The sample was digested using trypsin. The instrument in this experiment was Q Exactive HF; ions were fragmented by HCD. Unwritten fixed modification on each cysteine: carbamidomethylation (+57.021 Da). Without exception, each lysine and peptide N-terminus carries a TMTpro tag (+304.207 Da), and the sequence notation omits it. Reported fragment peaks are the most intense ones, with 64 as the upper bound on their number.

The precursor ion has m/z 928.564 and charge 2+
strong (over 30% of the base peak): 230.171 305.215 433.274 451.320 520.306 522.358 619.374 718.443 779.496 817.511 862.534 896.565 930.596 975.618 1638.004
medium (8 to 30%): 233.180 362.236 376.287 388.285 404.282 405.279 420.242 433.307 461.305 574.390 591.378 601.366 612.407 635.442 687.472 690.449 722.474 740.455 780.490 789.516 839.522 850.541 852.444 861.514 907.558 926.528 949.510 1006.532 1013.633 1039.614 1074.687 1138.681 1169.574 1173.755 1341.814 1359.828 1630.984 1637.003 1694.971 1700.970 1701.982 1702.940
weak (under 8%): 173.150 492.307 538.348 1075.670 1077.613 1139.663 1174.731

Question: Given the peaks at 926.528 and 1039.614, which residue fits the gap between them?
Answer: The distance between the peaks is 113.086, which fits the residue mass of leucine or isoleucine (L/I), 113.084.

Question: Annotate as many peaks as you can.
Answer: y1 (451.320) | y2 (522.358) | y3 (635.442) | y4 (722.474) | y5 (779.496) | y6 (926.528) | y7 (1039.614) | y8 (1138.681) | b1 (433.274) | b2 (520.306) | b3 (619.374) | b4 (718.443) | b5 (817.511) | b6 (930.596) | y1-H2O (433.307) | y6-CH4SO (862.534) | y7-CH4SO (975.618) | y8-CH4SO (1074.687) | y9-CH4SO (1173.755) | b3-H2O (601.366) | b7-CH4SO (1013.633) | b11-CH4SO (1341.814) | a1 (405.279) | a2 (492.307) | a3 (591.378) | a4 (690.449) | a5 (789.516) | prec-CH4SO++ (896.565) | intact tag (305.215)

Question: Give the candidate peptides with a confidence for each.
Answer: QSVVVLM[Oxidation]GSLAK
Probability: 0.99
Probable co-eluting peptide: GVLLYGPPGCSK (2+), giving b2 (461.305) | b3 (574.390) | b4 (687.472) | b5 (850.541) | b6 (907.558) | y6 (949.510) | y7 (1006.532)